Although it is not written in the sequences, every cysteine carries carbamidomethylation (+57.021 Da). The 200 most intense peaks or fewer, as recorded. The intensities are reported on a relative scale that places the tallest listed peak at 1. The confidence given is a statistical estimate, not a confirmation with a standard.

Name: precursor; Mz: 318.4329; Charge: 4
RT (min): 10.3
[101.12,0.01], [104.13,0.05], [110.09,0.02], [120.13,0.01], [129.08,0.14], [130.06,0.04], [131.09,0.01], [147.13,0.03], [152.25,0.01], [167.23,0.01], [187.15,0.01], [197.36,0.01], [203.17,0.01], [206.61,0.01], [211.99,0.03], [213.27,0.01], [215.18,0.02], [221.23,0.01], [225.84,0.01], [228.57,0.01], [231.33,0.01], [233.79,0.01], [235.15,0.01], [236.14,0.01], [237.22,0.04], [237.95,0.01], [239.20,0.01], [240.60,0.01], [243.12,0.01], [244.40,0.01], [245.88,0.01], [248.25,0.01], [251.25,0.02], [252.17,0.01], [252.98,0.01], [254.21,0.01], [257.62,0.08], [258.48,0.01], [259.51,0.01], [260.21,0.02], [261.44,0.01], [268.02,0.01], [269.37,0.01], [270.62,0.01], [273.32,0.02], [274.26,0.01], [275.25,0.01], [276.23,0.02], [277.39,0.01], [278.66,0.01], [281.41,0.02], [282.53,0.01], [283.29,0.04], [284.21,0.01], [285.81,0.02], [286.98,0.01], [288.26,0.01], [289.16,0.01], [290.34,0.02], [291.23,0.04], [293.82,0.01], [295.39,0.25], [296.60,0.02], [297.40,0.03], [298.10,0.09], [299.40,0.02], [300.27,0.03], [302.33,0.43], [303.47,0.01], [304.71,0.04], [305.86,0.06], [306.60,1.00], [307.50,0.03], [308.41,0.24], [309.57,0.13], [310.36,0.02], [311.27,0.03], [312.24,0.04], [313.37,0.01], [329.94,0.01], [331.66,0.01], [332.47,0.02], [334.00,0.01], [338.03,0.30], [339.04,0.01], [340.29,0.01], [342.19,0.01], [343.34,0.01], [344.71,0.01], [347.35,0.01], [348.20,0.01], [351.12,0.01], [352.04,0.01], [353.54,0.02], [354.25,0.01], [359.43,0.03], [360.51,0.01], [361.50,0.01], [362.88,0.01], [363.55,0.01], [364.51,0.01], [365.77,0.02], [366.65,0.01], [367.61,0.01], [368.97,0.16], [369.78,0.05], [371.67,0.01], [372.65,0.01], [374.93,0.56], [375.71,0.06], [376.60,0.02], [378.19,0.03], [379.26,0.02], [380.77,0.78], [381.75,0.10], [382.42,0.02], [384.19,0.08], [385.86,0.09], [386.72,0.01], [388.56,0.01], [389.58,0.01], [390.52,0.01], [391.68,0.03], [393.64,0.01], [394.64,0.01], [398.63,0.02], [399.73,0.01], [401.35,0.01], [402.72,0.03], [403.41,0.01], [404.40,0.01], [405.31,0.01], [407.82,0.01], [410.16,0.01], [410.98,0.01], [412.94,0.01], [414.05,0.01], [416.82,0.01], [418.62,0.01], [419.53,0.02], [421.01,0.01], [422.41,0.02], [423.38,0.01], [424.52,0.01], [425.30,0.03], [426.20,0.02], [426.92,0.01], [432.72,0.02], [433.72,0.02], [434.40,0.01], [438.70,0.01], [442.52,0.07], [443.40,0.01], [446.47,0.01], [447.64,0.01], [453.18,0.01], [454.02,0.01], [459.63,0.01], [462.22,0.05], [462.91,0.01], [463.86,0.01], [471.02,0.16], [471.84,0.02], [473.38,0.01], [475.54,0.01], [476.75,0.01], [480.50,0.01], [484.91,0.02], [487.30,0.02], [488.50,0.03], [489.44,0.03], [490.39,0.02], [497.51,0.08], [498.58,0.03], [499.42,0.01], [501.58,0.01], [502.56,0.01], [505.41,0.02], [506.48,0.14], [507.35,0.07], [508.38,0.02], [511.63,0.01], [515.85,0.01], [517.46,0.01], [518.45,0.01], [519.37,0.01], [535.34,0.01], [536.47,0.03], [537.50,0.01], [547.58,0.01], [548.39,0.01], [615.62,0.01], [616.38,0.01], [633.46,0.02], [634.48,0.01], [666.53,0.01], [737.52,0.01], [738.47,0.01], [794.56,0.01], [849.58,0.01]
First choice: MKAGIHPNFKK
Match confidence: almost certain, 99%
Modified residues: none; Calculated mass: 1269.7016 Da; Share of listed intensity explained: 28%; Bonds covered: 8 of 10; Neutral mass: 1269.702 Da
Marked peaks: 129.08 y1-H2O, 147.13 y1, 257.62 y6^3+, 260.21 b2, 295.39 y7^3+, 338.03 y9^3+, 380.77 y10^3+, 385.86 y6^2+, 422.41 y3, 423.38 y3 M+1, 425.30 b8^2+, 471.02 y8^2+, 506.48 y9^2+, 633.46 y5, 634.48 y5 M+1

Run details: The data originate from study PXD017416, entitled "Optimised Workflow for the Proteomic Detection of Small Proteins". The sample was prepared from Bacillus subtilis subsp. subtilis str. 168. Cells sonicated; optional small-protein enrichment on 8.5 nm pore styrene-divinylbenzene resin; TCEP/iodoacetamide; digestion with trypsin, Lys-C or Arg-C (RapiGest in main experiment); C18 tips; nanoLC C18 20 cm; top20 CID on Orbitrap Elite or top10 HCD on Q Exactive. Protein digestion was performed with trypsin. Ions fragmented via CID. Expect fragment mass errors of up to 0.5 m/z.